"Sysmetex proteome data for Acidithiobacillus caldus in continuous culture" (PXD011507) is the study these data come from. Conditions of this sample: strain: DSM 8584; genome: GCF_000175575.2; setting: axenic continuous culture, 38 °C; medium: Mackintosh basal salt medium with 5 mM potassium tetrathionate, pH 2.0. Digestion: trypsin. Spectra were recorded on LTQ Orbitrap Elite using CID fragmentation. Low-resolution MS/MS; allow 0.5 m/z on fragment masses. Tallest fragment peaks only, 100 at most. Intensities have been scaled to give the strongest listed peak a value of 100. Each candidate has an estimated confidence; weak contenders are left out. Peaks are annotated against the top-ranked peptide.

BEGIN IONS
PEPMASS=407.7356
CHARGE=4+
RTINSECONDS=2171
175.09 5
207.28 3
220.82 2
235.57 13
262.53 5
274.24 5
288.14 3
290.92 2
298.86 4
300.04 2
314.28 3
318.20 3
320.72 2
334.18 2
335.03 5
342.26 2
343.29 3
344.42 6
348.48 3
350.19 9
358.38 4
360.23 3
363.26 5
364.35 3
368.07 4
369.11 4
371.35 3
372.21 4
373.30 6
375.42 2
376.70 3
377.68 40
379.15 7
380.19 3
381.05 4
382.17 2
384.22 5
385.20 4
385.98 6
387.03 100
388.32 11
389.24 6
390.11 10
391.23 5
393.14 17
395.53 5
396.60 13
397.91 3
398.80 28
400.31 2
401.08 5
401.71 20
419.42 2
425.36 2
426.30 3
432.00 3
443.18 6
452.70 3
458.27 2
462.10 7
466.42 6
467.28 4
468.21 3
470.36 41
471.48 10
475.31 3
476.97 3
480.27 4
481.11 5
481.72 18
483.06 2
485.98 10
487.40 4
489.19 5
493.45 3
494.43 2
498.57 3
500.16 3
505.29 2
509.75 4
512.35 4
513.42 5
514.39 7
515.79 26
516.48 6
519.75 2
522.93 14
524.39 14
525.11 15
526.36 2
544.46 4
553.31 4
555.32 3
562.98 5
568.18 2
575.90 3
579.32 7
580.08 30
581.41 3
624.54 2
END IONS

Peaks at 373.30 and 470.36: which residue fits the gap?
The peaks are 97.06 apart, matching proline (P) with residue mass 97.05.

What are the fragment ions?
175.09 is y1, 373.30 is y3, 470.36 is y4, 235.57 is y4(2+), 377.68 is y7(2+), 524.39 is b4, 515.79 is b9(2+), 580.08 is b10(2+), 387.03 is b10(3+), 471.48 is y4 isotope

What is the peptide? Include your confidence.
TRHEPRPGVQPVVR
Match probability: 99%

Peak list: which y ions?
y1, y3, y4 and y7.

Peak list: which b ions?
b4, b9 and b10.

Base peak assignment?
At m/z 387.03: b10(3+), corresponding to the first 10 residues (TRHEPRPGVQ), charge 3+.